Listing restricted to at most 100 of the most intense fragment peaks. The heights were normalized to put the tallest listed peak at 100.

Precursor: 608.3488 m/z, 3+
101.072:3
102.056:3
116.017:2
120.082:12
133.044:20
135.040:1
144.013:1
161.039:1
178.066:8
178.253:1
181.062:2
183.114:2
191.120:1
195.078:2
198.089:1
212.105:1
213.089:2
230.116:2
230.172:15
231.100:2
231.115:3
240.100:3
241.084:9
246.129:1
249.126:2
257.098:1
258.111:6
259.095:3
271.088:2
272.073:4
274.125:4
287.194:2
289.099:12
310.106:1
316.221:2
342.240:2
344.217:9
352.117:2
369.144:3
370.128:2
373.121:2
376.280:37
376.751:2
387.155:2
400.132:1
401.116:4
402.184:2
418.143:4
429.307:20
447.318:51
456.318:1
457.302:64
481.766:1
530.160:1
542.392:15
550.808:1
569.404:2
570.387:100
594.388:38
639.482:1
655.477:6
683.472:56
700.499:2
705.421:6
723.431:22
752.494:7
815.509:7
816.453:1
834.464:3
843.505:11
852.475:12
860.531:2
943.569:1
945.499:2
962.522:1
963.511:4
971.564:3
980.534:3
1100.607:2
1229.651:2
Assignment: (+229.16)-GGLILC(+57.02)QEEFAK(+229.16)
Reliability: 0.99
PTMs: a TMT 6/10/11-plex tag on the N-terminus, carbamidomethylation on C6 and a TMT 6/10/11-plex tag on K12; Molecular formula: C76[13C]8H137N17[15N]2O23S; Intensity explained: 89%; Cleavages seen: 11 of 11; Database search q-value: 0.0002; From protein: Serine hydroxymethyltransferase (glyA, B8FZ69); Protein's organism: Desulfitobacterium hafniense; Order not shown by the fragments: none
Fragment assignments:
376.280 y1
447.318 y2
594.388 y3
723.431 y4
852.475 y5
980.534 y6
287.194 b1
344.217 b2
457.302 b3
570.387 b4
683.472 b5
843.505 b6
971.564 b7
1100.607 b8
1229.651 b9
705.421 y4-H2O
834.464 y5-H2O
962.522 y6-H2O
963.511 y6-NH3
481.766 y6-H2O++
316.221 a2
429.307 a3
542.392 a4
655.477 a5
815.509 a6
943.569 a7
230.116 int QE-CO
231.100 int EE-CO
240.100 int QE-H2O
241.084 int EE-H2O
246.129 int LC(+57.02)-CO
258.111 int QE
259.095 int EE
274.125 int LC(+57.02)
289.099 int C(+57.02)Q
369.144 int QEE-H2O
387.155 int QEE
400.132 int C(+57.02)QE-H2O
402.184 int LC(+57.02)Q
418.143 int C(+57.02)QE
101.072 imm. Q
102.056 imm. E
120.082 imm. F
133.044 imm. C(cam)
230.172 cleaved tag

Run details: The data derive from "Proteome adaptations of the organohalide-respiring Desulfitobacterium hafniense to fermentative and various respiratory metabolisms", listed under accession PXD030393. Species sampled: Desulfitobacterium hafniense DCB-2. Sample details: strain: DCB-2; material: cells; extract: OFF-Gel peptide fraction; fraction: 02. The enzyme used for digestion was trypsin. Mass spectrometer Orbitrap Fusion Lumos, fragmentation HCD.